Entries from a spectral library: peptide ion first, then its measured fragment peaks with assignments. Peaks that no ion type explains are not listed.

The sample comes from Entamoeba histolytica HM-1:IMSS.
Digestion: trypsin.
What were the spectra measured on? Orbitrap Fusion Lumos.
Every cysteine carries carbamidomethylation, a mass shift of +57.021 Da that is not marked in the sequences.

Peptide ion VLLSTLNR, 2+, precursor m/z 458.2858
{158.093, 25} (y1-NH3) / {173.128, 47} (internal-LS-CO) / {175.119, 131} (y1) / {185.165, 752} (a2) / {187.144, 30} (internal-TL-CO) / {197.128, 36} (internal-TL-H2O) / {199.180, 76} (internal-LL-CO) / {201.123, 53} (internal-LS) / {213.160, 405} (b2) / {215.139, 28} (internal-TL)
{227.175, 32} (internal-LL) / {272.136, 45} (y2-NH3) / {289.163, 29} (y2) / {402.246, 45} (y3) / {503.293, 133} (y4) / {590.325, 602} (y5) / {685.397, 56} (y6-H2O) / {703.408, 1000} (y6) / {816.493, 152} (y7)
Confidence: 99%

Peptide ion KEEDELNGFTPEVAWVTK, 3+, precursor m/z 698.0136
{248.161, 241} (y2) / {326.171, 212} (internal-PEV) / {330.202, 481} (y3-NH3) / {465.259, 600} (y8 2+) / {533.310, 180} (y4) / {582.263, 173} (b10 2+) / {583.287, 202} (internal-PEVAW) / {604.345, 255} (y5) / {631.256, 187} (b5) / {703.413, 307} (y6)
{744.339, 216} (b6) / {832.453, 190} (y7) / {915.404, 468} (b8) / {929.508, 1000} (y8) / {1030.556, 172} (y9) / {1062.473, 175} (b9)
Confidence: 99%

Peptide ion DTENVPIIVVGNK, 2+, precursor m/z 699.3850
{147.113, 109} (y1) / {183.149, 65} (internal-PI-CO) / {189.087, 138} (a2) / {199.071, 179} (b2-H2O) / {211.144, 100} (internal-PI) / {217.082, 167} (b2) / {226.082, 100} (internal-EN-H2O) / {244.093, 175} (internal-EN) / {261.156, 116} (y2) / {318.177, 152} (y3)
{324.228, 180} (internal-PII) / {328.114, 203} (b3-H2O) / {346.124, 87} (b3) / {399.235, 113} (y4-H2O) / {417.245, 205} (y4) / {423.296, 225} (internal-VPII) / {442.156, 81} (b4-H2O) / {460.168, 203} (b4) / {516.314, 134} (y5) / {522.364, 88} (internal-PIIVV)
{559.236, 201} (b5) / {629.397, 113} (y6) / {839.534, 1000} (y8) / {938.603, 72} (y9) / {1052.644, 73} (y10)
Confidence: 99%